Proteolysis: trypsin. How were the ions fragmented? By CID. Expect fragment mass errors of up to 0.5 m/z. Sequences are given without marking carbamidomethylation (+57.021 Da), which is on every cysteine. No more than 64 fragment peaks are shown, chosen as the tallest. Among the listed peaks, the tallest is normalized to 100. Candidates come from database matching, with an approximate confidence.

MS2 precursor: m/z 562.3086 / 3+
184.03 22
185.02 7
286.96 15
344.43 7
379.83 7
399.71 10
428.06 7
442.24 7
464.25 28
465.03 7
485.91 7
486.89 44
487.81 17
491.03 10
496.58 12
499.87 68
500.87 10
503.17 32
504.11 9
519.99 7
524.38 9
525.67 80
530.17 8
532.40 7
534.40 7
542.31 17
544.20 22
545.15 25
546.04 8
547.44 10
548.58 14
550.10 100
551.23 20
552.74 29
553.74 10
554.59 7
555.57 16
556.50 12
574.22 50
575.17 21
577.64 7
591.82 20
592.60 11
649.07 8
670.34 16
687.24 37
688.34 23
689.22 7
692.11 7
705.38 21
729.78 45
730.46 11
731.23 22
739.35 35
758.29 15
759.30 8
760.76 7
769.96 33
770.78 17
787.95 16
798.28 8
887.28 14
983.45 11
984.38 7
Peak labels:
| m/z | ion |
|---|---|
| 499.87 | b9²⁺ |
| 574.22 | y5 |
| 729.78 | y13²⁺ |
| 687.24 | y6 |
| 769.96 | b14²⁺ |
| 503.17 | y4 |
| 464.25 | b8²⁺ |
| 575.17 | y5 iso1 |
| 705.38 | b13²⁺ |
| 591.82 | b11²⁺ |
| 670.34 | b6 |
| 758.29 | y7 |
| 887.28 | y8 |
| 399.71 | b7²⁺ |
| 547.44 | b10-H2O²⁺ |
| 504.11 | y4 iso1 |
| 759.30 | y7 iso1 |
| 649.07 | b12²⁺ |
| 798.28 | b7 |
| 379.83 | y7²⁺ |
| 428.06 | b4 |
Candidate peptides: {"KVEAELQEALANLEK": "secure, 99%"}
Modifications: none; Formula: C73H125N19O26; Error: -0.2 ppm; Backbone bonds with an ion: 11 of 14; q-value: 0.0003; Order not shown by the fragments: K1-V2, E3-A4, E5-L6